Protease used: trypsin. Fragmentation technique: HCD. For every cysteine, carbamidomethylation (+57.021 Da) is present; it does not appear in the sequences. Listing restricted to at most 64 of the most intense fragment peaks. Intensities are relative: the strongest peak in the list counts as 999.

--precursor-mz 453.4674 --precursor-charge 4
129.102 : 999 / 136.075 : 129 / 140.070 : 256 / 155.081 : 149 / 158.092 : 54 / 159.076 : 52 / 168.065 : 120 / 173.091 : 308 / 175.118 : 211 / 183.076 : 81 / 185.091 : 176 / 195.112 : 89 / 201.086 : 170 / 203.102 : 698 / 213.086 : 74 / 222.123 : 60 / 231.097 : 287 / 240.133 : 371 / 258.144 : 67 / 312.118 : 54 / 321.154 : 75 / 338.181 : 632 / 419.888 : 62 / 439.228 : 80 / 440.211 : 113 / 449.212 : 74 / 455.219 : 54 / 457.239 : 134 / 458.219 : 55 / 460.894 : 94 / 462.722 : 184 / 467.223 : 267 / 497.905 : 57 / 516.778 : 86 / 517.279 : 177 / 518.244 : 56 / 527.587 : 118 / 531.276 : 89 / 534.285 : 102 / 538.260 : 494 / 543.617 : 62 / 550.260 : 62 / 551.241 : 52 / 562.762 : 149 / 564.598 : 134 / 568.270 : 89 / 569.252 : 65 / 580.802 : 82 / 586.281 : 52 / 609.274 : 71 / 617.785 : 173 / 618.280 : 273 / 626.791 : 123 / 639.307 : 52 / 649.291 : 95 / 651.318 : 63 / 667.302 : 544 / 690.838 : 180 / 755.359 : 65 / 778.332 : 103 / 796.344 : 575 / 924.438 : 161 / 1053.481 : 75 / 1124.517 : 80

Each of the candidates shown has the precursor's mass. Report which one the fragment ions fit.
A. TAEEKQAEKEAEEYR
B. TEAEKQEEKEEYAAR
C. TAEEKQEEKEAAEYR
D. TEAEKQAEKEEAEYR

Answer: D

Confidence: 99%
Fragment annotation: {"imm(Y)": 136.075, "y1-NH3": 158.092, "internal EA-CO": 173.091, "y1": 175.118, "internal EA-H2O": 183.076, "internal EA": 201.086, "a2": 203.102, "b2-H2O": 213.086, "b2": 231.097, "internal EK-H2O": 240.133, "internal EK": 258.144, "y2-NH3": 321.154, "y2": 338.181, "precursor-NH3⁴⁺": 449.212, "internal AEKQ": 457.239, "y11³⁺": 460.894, "y7²⁺": 462.722, "y3": 467.223, "y13³⁺": 527.587, "y4": 538.260, "y9²⁺": 562.762, "y10-H2O²⁺": 617.785, "y10-NH3²⁺": 618.280, "y10²⁺": 626.791, "y5-H2O": 649.291, "y5": 667.302, "y11²⁺": 690.838, "y12²⁺": 755.359, "y6-H2O": 778.332, "y6": 796.344, "y7": 924.438, "y8": 1053.481, "y9": 1124.517}